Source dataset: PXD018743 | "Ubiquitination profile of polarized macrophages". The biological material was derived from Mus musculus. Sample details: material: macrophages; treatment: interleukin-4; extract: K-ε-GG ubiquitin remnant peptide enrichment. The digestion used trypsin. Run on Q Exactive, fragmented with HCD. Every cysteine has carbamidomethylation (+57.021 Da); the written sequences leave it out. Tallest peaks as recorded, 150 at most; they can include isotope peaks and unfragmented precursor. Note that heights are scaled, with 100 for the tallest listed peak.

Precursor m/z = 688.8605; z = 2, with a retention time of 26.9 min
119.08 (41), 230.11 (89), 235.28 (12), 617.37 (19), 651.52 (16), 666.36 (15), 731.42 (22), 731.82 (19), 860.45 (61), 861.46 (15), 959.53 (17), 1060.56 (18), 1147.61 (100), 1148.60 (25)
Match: TQSTVENLSK[GG]R
Estimated confidence: 99%
Precursor error: +0.6 ppm; Bond coverage: 5 of 10; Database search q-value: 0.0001; Protein's organism: Mus musculus
Identified fragments:
617.37 → y4
731.42 → y5
860.45 → y6
959.53 → y7
1147.61 → y9
230.11 → b2
861.46 → y6 isotope
1148.60 → y9 isotope